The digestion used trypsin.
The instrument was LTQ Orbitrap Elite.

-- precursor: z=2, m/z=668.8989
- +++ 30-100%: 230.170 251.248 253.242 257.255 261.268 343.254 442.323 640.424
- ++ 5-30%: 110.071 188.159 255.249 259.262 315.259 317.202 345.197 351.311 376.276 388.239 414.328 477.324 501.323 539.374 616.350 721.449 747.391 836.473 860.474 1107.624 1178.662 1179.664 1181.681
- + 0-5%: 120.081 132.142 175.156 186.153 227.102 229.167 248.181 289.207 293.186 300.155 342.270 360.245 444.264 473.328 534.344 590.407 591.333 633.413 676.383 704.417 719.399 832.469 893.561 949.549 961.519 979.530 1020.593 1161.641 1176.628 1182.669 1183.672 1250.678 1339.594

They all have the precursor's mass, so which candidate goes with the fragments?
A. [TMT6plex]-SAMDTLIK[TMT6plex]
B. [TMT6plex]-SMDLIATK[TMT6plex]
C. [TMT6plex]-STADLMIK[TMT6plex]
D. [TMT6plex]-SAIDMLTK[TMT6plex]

(D)

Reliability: 99%
Peak annotations:
mz,ion
376.276,y1
477.324,y2
590.407,y3
721.449,y4
836.473,y5
1020.593,y7
317.202,b1
388.239,b2
501.323,b3
616.350,b4
747.391,b5
860.474,b6
961.519,b7
704.417,y4-NH3
289.207,a1
360.245,a2
473.328,a3
719.399,a5
230.170,intact tag
Probably co-isolated: [TMT6plex]-DVFIVSAK[TMT6plex], charge 2, m/z 668.92; its peaks: b2 444.264, y3 534.344, b3 591.333, y4 633.413, y6 893.561